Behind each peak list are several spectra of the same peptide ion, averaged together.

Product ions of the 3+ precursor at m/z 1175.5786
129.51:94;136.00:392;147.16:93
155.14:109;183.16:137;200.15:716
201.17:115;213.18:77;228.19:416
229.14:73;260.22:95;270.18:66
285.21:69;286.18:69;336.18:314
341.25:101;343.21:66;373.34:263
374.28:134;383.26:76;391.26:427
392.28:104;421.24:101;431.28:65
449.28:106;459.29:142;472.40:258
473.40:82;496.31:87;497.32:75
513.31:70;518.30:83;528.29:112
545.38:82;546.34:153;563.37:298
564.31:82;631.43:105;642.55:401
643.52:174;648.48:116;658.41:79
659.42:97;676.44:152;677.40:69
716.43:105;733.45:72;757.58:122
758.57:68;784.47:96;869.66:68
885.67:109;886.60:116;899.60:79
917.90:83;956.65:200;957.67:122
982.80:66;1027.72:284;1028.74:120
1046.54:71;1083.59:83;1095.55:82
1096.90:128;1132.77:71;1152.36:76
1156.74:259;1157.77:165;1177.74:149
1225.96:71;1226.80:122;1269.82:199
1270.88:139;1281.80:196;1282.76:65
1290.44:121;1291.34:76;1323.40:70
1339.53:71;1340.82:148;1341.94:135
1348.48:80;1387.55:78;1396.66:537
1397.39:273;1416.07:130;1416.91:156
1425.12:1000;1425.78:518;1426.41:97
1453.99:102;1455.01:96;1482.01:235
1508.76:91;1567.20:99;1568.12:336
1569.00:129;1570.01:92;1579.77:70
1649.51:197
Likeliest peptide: NLYGDIGPDQVC(cam)TQEHQ(deam)DLALEAAQDGIVLLK
How sure: tentative
Next best: NLYGDIGPDQVC(cam)TQ(deam)EHQDLALEAAQDGIVLLK (speculative); NLYGDIGPDQVC(cam)TQEHQDLALEAAQ(deam)DGIVLLK (speculative)
The site of the modification is ambiguous.
Fragment annotation (best match): {"136.00": "immonium Y", "147.16": "y1", "200.15": "a2", "228.19": "b2", "260.22": "y2", "373.34": "y3", "391.26": "b3", "392.28": "b3 iso1", "431.28": "b4-NH3", "472.40": "y4", "473.40": "y4 iso1", "545.38": "b5-H2O", "546.34": "b5-NH3", "563.37": "b5", "564.31": "b5 iso1", "642.55": "y6", "643.52": "y6 iso1", "658.41": "b6-H2O", "659.42": "b6-NH3", "676.44": "b6", "677.40": "b6 iso1", "716.43": "b7-NH3", "733.45": "b7", "757.58": "y7", "758.57": "y7 iso1", "885.67": "y8", "956.65": "y9", "957.67": "y9 iso1", "982.80": "y18++", "1027.72": "y10", "1028.74": "y10 iso1", "1046.54": "y19++", "1156.74": "y11", "1157.77": "y11 iso1", "1226.80": "y22++", "1269.82": "y12", "1270.88": "y12 iso1", "1281.80": "y23-H2O++", "1340.82": "y13", "1341.94": "y13 iso1", "1348.48": "y24++", "1396.66": "y25++", "1425.12": "y26++", "1453.99": "y14", "1455.01": "y14 iso1", "1482.01": "y27++", "1568.12": "y29++", "1569.00": "y15", "1570.01": "y15 iso1", "1649.51": "y30++"}

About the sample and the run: Derived from Zea mays. MS2 fragmentation method: HCD. Fragment m/z values are accurate only to about 0.5.